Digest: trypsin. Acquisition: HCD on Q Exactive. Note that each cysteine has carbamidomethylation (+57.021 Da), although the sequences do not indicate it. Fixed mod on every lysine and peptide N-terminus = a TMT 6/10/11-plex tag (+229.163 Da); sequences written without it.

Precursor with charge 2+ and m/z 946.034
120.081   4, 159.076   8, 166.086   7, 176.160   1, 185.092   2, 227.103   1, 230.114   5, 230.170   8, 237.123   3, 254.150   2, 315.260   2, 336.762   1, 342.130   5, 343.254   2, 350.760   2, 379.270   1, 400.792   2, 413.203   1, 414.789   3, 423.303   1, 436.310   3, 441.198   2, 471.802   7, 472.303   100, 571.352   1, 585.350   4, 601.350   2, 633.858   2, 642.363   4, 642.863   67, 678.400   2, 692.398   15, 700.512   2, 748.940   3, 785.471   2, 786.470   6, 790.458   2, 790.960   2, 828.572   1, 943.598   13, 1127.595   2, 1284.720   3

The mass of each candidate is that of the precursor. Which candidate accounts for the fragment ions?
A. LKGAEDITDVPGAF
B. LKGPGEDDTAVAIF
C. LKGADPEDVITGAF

(C)
How many b and y ions match? 5 for A, 3 for B and 11 for C.

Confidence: very high
Peak assignments: 120.08 = immonium F; 159.08 = internal-TG; 166.09 = y1; 227.10 = internal-PE; 230.11 = internal-TGA; 230.17 = intact tag; 237.12 = y2; 315.26 = a1; 342.13 = internal-DPE; 343.25 = b1; 441.20 = internal-PEDV; 585.35 = b7++; 601.35 = internal-KGAD; 633.86 = b8-H2O++; 642.86 = b8++; 692.40 = b9++; 700.51 = b2; 748.94 = b10++; 790.46 = b11-H2O++; 790.96 = b11-H2O++ iso1; 828.57 = b4; 943.60 = b5; 1284.72 = b8